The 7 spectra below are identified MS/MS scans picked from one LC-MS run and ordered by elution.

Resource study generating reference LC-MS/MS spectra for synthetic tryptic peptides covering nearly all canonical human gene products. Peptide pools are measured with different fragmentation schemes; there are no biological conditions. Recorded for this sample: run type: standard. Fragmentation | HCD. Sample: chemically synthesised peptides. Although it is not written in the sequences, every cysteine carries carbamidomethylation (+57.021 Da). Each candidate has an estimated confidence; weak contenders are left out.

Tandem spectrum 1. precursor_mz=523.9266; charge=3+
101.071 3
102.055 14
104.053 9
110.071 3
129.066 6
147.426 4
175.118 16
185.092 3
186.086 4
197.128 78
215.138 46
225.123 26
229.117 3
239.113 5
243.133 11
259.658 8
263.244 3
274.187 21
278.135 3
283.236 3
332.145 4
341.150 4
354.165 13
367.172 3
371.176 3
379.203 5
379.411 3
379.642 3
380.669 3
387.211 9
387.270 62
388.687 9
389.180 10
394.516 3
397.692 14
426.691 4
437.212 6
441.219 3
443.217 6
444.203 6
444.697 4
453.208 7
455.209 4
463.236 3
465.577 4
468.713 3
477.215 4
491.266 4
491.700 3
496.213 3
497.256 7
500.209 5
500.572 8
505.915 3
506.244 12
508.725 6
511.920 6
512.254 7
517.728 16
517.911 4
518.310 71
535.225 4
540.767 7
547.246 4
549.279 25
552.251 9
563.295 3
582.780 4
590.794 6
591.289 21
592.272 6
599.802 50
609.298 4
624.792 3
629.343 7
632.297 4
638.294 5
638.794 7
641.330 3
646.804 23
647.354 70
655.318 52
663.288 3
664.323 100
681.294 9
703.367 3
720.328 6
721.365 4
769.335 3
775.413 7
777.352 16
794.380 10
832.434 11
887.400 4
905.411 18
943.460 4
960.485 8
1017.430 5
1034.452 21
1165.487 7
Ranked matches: {"EIETHQGQEMLVR": "firm"}
Peak identities: y1 = 175.118 | y2 = 274.187 | y3 = 387.270 | y4 = 518.310 | y4(2+) = 259.658 | y5 = 647.354 | y6 = 775.413 | y7 = 832.434 | y8 = 960.485 | y9(2+) = 549.279 | y10(2+) = 599.802 | y11(2+) = 664.323 | y11(3+) = 443.217 | b2 = 243.133 | y5-H2O = 629.343 | y6-H2O(2+) = 379.203 | y8-NH3 = 943.460 | y9-NH3(2+) = 540.767 | y10-H2O(2+) = 590.794 | y10-NH3(2+) = 591.289 | y11-H2O(2+) = 655.318 | b2-H2O = 225.123 | b3-H2O = 354.165 | b4-H2O = 455.209 | b5-H2O = 592.272 | b6-H2O = 720.328 | b7-H2O = 777.352 | b7-H2O(2+) = 389.180 | b8-H2O = 905.411 | b8-H2O(2+) = 453.208 | b9-H2O = 1034.452 | b9-H2O(2+) = 517.728 | b10-H2O = 1165.487 | a1 = 102.055 | a2 = 215.138 | internal QG = 186.086 | internal TH = 239.113 | internal THQ = 367.172 | internal ETHQ = 496.213 | Q immonium = 101.071 | M immonium = 104.053 | H immonium = 110.071

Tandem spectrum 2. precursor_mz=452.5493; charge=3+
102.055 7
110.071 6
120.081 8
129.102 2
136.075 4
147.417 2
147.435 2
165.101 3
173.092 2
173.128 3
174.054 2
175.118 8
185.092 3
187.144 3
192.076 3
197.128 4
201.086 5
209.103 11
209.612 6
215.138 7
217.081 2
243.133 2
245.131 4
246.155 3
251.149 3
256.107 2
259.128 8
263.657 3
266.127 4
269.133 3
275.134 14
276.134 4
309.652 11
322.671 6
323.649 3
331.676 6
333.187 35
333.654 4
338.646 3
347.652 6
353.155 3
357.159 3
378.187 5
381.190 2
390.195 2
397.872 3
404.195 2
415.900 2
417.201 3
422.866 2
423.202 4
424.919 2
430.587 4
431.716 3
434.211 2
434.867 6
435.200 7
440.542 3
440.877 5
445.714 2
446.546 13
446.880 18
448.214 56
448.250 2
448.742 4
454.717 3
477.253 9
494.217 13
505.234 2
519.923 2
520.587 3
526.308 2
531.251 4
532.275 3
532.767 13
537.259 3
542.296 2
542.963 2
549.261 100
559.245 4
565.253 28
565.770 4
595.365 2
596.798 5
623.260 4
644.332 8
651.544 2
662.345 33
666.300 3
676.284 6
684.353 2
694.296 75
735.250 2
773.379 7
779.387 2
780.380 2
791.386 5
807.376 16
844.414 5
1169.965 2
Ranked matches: {"AHGPMAELTDSAR": "firm"}
Peak identities: y1 = 175.118 | y2 = 246.155 | y3 = 333.187 | y4 = 448.214 | y5 = 549.261 | y5(2+) = 275.134 | y6 = 662.345 | y6(2+) = 331.676 | y7 = 791.386 | y8(2+) = 431.716 | b2 = 209.103 | b3 = 266.127 | b5 = 494.217 | b6 = 565.253 | b7 = 694.296 | b7(2+) = 347.652 | b8 = 807.376 | b8(2+) = 404.195 | b9(2+) = 454.717 | y5-H2O = 531.251 | y6-H2O = 644.332 | y6-H2O(2+) = 322.671 | y7-H2O = 773.379 | y8-H2O = 844.414 | y8-NH3(2+) = 423.202 | b7-H2O = 676.284 | b7-H2O(2+) = 338.646 | b9-H2O(2+) = 445.714 | a6 = 537.259 | a7 = 666.300 | a8 = 779.387 | prec-H2O(3+) = 446.546 | internal AE-CO = 173.092 | internal LT-CO = 187.144 | internal LT-H2O = 197.128 | internal AE = 201.086 | internal LT = 215.138 | internal TD = 217.081 | internal EL = 243.133 | internal GPMA = 357.159 | E immonium = 102.055 | H immonium = 110.071 | prec-H2O(3+) M+1 = 446.880

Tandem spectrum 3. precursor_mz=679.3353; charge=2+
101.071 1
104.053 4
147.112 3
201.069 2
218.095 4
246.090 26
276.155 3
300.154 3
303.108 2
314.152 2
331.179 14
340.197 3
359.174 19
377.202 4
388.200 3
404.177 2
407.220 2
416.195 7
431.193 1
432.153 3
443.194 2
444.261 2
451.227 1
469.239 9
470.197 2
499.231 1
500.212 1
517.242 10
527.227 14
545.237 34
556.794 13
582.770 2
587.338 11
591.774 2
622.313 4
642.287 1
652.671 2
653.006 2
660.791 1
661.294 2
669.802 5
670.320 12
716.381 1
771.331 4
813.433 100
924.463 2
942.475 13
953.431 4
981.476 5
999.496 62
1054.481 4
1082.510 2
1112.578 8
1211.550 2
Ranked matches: {"GGMLGEPEPLTEK": "firm"}
Peak identities: y1 = 147.112 | y2 = 276.155 | y3 = 377.202 | y5 = 587.338 | y6 = 716.381 | y7 = 813.433 | y7(2+) = 407.220 | y8 = 942.475 | y9 = 999.496 | y10 = 1112.578 | y10(2+) = 556.794 | y11(2+) = 622.313 | b3 = 246.090 | b4 = 359.174 | b5 = 416.195 | b6 = 545.237 | b7 = 642.287 | b8 = 771.331 | b10 = 981.476 | b11 = 1082.510 | b12 = 1211.550 | y8-H2O = 924.463 | b6-H2O = 527.227 | a3 = 218.095 | a4 = 331.179 | a5 = 388.200 | a6 = 517.242 | internal LGE = 300.154 | internal MLGE = 431.193 | M immonium = 104.053

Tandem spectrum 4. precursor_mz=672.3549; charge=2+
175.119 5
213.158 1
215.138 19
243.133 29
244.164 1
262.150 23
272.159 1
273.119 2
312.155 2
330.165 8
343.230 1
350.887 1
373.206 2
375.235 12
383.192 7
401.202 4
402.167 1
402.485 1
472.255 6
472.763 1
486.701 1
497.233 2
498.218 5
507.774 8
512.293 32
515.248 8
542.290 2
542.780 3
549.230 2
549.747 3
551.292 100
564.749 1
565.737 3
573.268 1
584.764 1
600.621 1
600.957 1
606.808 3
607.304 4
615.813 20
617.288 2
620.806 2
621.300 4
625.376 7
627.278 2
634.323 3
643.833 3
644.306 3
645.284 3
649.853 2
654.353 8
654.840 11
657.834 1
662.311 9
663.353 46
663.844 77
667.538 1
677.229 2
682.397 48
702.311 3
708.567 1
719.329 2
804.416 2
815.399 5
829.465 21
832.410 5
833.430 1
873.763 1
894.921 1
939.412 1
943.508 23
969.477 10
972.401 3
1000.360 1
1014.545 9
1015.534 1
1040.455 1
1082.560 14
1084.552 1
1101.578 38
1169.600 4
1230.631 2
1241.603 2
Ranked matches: {"LESANFGLHISR": "firm"}
Peak identities: y1 = 175.119 | y2 = 262.150 | y3 = 375.235 | y4 = 512.293 | y5 = 625.376 | y6 = 682.397 | y7 = 829.465 | y8 = 943.508 | y8(2+) = 472.255 | y9 = 1014.545 | y9(2+) = 507.774 | y10 = 1101.578 | y10(2+) = 551.292 | y11(2+) = 615.813 | b2 = 243.133 | b3 = 330.165 | b4 = 401.202 | b5 = 515.248 | b6 = 662.311 | b7 = 719.329 | b8 = 832.410 | b9 = 969.477 | b10 = 1082.560 | b11 = 1169.600 | y10-NH3 = 1084.552 | y10-H2O(2+) = 542.290 | y10-NH3(2+) = 542.780 | y11-H2O(2+) = 606.808 | y11-NH3(2+) = 607.304 | b3-H2O = 312.155 | b4-H2O = 383.192 | b5-H2O = 497.233 | b5-NH3 = 498.218 | b6-H2O = 644.306 | b6-NH3 = 645.284 | b7-NH3 = 702.311 | b8-NH3 = 815.399 | a2 = 215.138 | a4 = 373.206 | prec-H2O(2+) = 663.353 | prec-NH3(2+) = 663.844 | internal SAN = 273.119

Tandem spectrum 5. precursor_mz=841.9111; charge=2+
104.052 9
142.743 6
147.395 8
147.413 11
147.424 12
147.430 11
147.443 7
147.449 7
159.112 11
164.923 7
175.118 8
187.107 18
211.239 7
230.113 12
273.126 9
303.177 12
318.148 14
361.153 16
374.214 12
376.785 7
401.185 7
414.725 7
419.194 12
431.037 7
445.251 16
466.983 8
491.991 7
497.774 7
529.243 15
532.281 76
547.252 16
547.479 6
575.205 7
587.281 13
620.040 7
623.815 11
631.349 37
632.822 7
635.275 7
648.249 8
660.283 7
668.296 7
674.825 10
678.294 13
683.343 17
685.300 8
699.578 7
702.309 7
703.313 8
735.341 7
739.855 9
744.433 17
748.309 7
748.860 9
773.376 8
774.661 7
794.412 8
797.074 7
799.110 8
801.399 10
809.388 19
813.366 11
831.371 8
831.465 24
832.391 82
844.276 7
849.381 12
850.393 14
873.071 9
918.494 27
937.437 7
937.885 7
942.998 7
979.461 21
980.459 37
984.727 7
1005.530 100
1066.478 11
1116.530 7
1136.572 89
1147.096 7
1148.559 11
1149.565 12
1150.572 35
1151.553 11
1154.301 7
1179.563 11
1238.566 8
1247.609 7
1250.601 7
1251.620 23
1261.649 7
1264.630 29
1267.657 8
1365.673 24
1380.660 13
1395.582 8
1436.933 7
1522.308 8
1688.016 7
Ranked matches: {"SVMTQMSSSLVSAAQR": "firm"}
Peak identities: y1 = 175.118 | y2 = 303.177 | y3 = 374.214 | y4 = 445.251 | y5 = 532.281 | y6 = 631.349 | y7 = 744.433 | y8 = 831.465 | y9 = 918.494 | y10 = 1005.530 | y11 = 1136.572 | y12 = 1264.630 | y12(2+) = 632.822 | y13 = 1365.673 | y13(2+) = 683.343 | y14(2+) = 748.860 | b2 = 187.107 | b3 = 318.148 | b4 = 419.194 | b5 = 547.252 | b6 = 678.294 | b12 = 1238.566 | y12-NH3 = 1247.609 | y12-H2O(2+) = 623.815 | y13-NH3(2+) = 674.825 | y14-H2O(2+) = 739.855 | b4-H2O = 401.185 | b5-H2O = 529.243 | b6-H2O = 660.283 | a2 = 159.112 | internal TQ = 230.113 | internal MTQ = 361.153 | M immonium = 104.052

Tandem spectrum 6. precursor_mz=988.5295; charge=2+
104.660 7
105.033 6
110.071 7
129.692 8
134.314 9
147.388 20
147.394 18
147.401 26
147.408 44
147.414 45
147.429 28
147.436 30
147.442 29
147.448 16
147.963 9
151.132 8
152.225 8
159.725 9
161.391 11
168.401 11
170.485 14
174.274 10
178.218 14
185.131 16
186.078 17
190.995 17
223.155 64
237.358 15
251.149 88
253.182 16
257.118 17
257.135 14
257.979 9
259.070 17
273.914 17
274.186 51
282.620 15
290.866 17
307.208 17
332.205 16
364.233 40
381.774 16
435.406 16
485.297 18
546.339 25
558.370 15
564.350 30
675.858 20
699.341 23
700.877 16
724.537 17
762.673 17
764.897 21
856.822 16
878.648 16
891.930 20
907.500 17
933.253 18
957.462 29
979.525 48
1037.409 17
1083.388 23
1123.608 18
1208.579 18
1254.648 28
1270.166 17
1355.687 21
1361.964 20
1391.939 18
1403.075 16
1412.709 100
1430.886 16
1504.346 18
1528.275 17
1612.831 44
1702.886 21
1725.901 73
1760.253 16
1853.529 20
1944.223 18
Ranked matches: {"HIITVGTGQGSLLFYDVR": "good"}
Peak identities: y2 = 274.186 | y5 = 699.341 | y11 = 1254.648 | y12 = 1355.687 | y13 = 1412.709 | y15 = 1612.831 | y16 = 1725.901 | b2 = 251.149 | b3 = 364.233 | b5 = 564.350 | b9 = 907.500 | b16 = 1702.886 | b5-H2O = 546.339 | a2 = 223.155 | prec-H2O(2+) = 979.525 | H immonium = 110.071

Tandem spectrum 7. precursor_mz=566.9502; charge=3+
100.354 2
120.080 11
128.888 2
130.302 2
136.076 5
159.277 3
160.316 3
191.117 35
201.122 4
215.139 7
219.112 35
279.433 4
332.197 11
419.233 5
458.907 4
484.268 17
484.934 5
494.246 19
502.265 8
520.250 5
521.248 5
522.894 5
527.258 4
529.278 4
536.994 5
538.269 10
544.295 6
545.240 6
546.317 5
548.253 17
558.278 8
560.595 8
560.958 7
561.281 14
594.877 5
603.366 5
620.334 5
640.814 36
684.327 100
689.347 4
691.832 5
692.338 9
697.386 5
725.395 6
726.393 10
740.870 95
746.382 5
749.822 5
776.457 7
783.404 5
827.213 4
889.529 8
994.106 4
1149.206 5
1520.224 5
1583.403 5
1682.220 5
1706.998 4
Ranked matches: {"AFISFTNFQSHMIR": "good"}
Peak identities: y11(2+) = 684.327 | y12(2+) = 740.870 | y12(3+) = 494.246 | b2 = 219.112 | b3 = 332.197 | b4 = 419.233 | b11(2+) = 640.814 | y9-H2O(2+) = 558.278 | a2 = 191.117 | prec-NH3(3+) = 561.281 | internal IS = 201.122 | F immonium = 120.080